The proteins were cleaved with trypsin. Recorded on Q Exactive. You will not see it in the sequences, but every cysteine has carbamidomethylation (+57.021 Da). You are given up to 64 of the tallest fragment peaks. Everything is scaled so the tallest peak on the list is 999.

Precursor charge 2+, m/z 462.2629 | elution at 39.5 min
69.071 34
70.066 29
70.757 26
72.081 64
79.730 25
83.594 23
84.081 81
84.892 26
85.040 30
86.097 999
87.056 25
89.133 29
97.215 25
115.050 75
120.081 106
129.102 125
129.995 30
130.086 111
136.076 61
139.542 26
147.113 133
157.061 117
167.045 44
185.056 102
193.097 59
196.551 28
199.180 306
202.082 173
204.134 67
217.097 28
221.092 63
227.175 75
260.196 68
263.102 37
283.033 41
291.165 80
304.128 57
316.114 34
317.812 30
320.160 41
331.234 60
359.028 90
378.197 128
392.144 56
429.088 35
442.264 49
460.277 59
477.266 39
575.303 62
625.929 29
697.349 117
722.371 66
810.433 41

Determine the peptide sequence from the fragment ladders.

The neutral mass of the precursor (m/z 462.2629, 2+) is 922.511 Da.

y ions: C-terminus first, starting mass water plus a proton (19.018):
y1 147.113: +128.095 = K
y2 204.134: +57.021 = G
y3 291.165: +87.031 = S
y4 378.197: +87.032 = S
y5 477.266: +99.069 = V
y7 697.349: +220.083 = possibly G + Y
y8 810.433: +113.084 = L/I
Gap from the last y ion to MH+: 113.09 = L/I

Together the steps give LL[gap 220.083]VSSGK, with each open stretch written as its mass. L is written for L/I.

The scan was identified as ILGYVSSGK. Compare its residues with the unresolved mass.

- GY: calculated 220.085, observed 220.083
Calculated mass 922.512 Da; observed 922.511 Da.

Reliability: 99%
What each peak is: {"147.11": "y1", "204.13": "y2", "291.17": "y3", "378.20": "y4", "477.27": "y5", "697.35": "y7", "810.43": "y8", "227.18": "b2", "129.10": "y1-H2O", "130.09": "y1-NH3", "199.18": "a2", "193.10": "internal GY-CO", "221.09": "internal GY", "320.16": "internal GYV", "72.08": "V immonium", "84.08": "K-NH3 immonium", "86.10": "L/I immonium", "136.08": "Y immonium"}
Apparently also in the isolation window: SNFDEALK, 2+, precursor 462.23. Ions: b2 202.08, y2 260.20, y3 331.23, y4 460.28, y5 575.30, y6 722.37